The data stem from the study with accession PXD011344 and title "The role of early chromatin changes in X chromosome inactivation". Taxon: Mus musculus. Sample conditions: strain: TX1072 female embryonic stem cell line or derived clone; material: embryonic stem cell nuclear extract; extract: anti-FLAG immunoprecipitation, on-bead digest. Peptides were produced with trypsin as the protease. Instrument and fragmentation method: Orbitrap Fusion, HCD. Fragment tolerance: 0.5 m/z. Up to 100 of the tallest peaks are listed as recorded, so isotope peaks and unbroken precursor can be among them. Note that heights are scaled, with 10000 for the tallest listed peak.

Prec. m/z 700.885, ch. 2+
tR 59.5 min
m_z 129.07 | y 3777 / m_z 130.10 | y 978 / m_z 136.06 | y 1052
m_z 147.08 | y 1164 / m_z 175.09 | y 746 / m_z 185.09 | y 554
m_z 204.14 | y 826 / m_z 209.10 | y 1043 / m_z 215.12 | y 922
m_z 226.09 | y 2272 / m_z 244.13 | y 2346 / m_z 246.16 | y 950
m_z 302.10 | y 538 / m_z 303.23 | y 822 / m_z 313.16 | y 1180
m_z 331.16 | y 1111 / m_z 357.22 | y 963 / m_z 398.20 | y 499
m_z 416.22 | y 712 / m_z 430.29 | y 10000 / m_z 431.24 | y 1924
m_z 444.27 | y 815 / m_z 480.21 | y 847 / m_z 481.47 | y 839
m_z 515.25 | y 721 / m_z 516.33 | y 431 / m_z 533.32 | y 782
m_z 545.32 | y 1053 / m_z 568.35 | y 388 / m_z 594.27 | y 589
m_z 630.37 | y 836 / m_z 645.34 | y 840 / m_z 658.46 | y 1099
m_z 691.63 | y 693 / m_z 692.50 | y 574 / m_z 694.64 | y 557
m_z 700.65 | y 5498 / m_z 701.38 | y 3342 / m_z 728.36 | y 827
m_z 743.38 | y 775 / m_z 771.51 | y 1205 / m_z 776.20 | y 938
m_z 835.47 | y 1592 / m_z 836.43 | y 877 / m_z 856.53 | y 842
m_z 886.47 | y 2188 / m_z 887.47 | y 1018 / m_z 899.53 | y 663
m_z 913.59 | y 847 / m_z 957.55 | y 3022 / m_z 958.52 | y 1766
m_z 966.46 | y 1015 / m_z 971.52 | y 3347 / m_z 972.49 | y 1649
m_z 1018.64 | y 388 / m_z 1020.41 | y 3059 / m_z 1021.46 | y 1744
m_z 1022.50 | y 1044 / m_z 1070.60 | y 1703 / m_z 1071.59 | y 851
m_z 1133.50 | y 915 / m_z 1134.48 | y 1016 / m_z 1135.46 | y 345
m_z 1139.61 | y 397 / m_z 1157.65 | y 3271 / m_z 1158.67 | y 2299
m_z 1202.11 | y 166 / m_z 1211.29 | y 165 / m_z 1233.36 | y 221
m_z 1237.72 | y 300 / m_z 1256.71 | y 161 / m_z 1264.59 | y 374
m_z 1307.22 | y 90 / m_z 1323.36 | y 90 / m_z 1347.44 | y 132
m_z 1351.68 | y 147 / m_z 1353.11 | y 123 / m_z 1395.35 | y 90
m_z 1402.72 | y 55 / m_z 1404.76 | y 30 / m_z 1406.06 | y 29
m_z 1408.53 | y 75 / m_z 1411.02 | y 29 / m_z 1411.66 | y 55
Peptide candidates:
1. DKSLADILDPSVK	0.99
Modifications: none; Chemical formula: C61H105N15O22; Share of listed intensity explained: 58%; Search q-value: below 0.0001; Source protein: Protein Shroom2 (Shroom2, A2ALU4); Protein positions: 1195-1207; Protein's organism: Mus musculus
What each peak is: 147.08 y1 +K, 246.16 y2 +V, 430.29 y4 +PS, 545.32 y5 +D, 658.46 y6 +L, 771.51 y7 +I, 886.47 y8 +D, 957.55 y9 +A, 1070.60 y10 +L, 1157.65 y11 +S, 244.13 b2 +DK, 331.16 b3 +S, 444.27 b4 +L, 515.25 b5 +A, 630.37 b6 +D, 743.38 b7 +I, 856.53 b8 +L, 971.52 b9 +D, 129.07 y1-H2O, 1139.61 y11-H2O, 226.09 b2-H2O, 313.16 b3-H2O, 1237.72 b12-NH3, 303.23 a3, 416.22 a4, 431.24 y4 M+1, 887.47 y8 M+1, 958.52 y9 M+1, 972.49 b9 M+1, 1071.59 y10 M+1, 1158.67 y11 M+1